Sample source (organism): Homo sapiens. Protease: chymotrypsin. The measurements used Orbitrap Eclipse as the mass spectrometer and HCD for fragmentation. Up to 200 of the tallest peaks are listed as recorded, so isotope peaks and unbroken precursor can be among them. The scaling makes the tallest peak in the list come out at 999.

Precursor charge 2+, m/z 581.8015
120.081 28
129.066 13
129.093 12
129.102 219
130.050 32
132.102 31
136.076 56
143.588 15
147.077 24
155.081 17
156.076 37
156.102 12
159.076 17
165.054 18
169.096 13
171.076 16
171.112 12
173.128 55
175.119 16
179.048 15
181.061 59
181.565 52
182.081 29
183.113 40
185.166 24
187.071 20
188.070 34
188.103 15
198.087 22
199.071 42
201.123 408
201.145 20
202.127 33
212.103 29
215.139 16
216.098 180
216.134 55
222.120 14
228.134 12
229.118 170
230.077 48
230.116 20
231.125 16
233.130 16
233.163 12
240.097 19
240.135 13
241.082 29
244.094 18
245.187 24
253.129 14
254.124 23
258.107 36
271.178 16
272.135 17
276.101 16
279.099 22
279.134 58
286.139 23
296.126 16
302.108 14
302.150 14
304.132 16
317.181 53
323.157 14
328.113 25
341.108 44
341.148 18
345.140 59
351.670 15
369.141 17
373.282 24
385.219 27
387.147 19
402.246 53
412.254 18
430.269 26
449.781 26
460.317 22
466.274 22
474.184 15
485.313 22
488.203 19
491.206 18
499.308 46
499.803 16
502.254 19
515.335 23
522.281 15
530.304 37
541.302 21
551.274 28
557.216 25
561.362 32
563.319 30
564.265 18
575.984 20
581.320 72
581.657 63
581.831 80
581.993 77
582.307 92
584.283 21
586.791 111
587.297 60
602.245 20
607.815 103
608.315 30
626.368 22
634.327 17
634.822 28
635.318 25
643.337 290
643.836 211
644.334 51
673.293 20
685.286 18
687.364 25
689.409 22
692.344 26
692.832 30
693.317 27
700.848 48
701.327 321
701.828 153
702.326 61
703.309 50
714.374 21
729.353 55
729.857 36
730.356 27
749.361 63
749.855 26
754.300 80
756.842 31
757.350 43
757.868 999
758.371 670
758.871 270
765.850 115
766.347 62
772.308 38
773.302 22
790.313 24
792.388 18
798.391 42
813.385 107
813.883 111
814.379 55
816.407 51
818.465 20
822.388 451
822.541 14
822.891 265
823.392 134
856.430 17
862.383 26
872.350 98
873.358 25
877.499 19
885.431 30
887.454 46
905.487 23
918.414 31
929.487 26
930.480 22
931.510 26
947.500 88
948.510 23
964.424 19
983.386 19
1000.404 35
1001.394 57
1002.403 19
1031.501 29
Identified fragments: 132.102 [y1 +L] | 245.187 [y2 +I] | 373.282 [y3 +K] | 460.317 [y4 +S] | 561.362 [y5 +T] | 689.409 [y6 +Q] | 818.465 [y7 +E] | 947.500 [y8 +E] | 216.098 [b2 +SQ] | 345.140 [b3 +E] | 474.184 [b4 +E] | 602.245 [b5 +Q] | 790.313 [b7 +TS] | 918.414 [b8 +K] | 1031.501 [b9 +I] | 929.487 [y8-18] | 198.087 [b2-18] | 199.071 [b2-17] | 328.113 [b3-17] | 685.286 [b6-18] | 772.308 [b7-18] | 188.103 [a2] | 948.510 [y8 isotope]
Candidate: SQEEQTSKIL [90%]
Mods: none
Precursor mass error: +0.6 ppm
Cleavages seen: 8 of 9
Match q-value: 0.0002
From protein: Ras/Rap GTPase-activating protein SynGAP (SYNGAP1, Q96PV0)
Position in protein: 1225-1234
Organism: Homo sapiens
Observed mass: 1161.588 Da
Residues whose order the peaks leave open: S1-Q2